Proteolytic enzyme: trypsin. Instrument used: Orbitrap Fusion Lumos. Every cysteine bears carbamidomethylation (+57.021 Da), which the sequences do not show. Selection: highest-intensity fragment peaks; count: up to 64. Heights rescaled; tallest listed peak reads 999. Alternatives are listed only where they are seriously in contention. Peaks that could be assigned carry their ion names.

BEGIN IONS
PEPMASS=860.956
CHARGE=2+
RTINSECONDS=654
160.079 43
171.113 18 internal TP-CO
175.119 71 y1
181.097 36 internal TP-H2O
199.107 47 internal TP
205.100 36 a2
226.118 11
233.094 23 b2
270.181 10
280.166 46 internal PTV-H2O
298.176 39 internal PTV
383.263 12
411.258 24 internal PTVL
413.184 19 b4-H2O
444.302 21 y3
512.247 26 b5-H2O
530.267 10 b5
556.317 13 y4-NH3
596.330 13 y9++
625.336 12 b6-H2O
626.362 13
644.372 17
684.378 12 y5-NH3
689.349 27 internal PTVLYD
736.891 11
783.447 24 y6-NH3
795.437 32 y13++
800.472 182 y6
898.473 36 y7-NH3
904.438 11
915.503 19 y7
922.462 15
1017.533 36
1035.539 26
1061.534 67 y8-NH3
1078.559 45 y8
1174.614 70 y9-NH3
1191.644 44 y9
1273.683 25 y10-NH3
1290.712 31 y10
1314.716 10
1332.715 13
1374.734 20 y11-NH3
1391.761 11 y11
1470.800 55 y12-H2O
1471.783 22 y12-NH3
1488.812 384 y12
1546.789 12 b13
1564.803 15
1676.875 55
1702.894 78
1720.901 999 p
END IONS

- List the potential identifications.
  MTPTVLYDVQELRR (confidence 99%)

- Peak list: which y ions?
  y1, y3, y6, y7, y8, y9, y10, y11, y12 and y13.

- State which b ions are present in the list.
  b2, b5 and b13.

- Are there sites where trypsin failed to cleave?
  1; cleavage was missed after R13.